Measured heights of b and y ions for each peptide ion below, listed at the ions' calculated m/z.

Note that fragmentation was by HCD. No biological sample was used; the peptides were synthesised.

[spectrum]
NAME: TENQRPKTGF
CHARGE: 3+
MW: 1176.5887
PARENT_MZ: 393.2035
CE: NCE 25
166.0863  8 <y1>
223.1077  4 <y2>
231.0975  10 <b2>
315.1537  1 <b5(2+)>
324.1554  3 <y3>
353.2057  2 <y6(2+)>
417.2350  7 <y7(2+)>
427.7276  2 <b7(2+)>
474.2565  100 <y8(2+)>
506.7621  4 <b9(2+)>
538.7778  92 <y9(2+)>
549.3031  8 <y5>
705.4042  3 <y6>
833.4628  1 <y7>

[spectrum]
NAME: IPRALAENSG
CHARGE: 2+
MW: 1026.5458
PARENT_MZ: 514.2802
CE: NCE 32
163.0713  49 <y2>
277.1143  7 <y3>
367.2452  5 <b3>
376.2267  7 <b7(2+)>
433.2481  11 <b8(2+)>
438.2823  12 <b4>
476.7642  6 <b9(2+)>
551.3664  25 <b5>
622.4035  52 <b6>
751.4461  100 <b7>
817.4163  4 <y8>
865.4890  78 <b8>
914.4690  28 <y9>

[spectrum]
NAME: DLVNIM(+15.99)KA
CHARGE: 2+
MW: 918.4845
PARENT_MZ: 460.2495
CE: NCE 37
218.1499  43 <y2>
229.1183  100 <b2>
328.1867  7 <b3>
365.1853  63 <y3>
442.2296  3 <b4>
478.2694  22 <y4>
555.3137  2 <b5>
592.3123  46 <y5>
691.3807  25 <y6>
702.3491  1 <b6>
804.4648  1 <y7>